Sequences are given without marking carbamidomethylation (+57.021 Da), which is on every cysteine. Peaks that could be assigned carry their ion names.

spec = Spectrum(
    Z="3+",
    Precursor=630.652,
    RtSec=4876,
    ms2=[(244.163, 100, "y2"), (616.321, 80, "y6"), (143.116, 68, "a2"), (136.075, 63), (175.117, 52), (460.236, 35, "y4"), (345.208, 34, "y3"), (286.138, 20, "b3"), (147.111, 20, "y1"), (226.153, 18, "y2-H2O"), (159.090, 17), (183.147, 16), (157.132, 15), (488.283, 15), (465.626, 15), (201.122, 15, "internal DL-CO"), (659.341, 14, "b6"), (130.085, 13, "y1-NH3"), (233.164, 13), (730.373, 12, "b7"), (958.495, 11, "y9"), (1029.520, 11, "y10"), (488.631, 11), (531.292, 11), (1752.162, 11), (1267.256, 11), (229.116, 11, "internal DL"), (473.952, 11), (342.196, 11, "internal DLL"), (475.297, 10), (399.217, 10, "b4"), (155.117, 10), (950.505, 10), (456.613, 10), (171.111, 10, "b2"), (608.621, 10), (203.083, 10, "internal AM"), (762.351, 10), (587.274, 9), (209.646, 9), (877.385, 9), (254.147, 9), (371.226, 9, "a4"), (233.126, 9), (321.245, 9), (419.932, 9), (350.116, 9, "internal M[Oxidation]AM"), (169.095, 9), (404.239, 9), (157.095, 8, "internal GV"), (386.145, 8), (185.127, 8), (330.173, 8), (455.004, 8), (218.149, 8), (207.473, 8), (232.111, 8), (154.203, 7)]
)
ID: AVDLLM[Oxidation]AMANDLGVDTPK (prob. 99%)
Monoisotopic mass: 1888.9274 Da
Share of listed intensity explained: 53%
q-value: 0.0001
Source protein: Carbon monoxide dehydrogenase/acetyl-CoA synthase subunit beta (P27989)
Residues: 556-573
Species: Moorella thermoacetica
Neutral mass: 1888.934 Da
Order taken from the database: A1-V2, L5-M6, N10-L12, G13-V14

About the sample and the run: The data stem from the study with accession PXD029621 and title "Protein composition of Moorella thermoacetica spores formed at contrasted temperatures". The sample was sourced from Moorella thermoacetica ATCC 39073. Digestion was done with trypsin. Instrument used: Exactive Plus. Fragmentation used: HCD.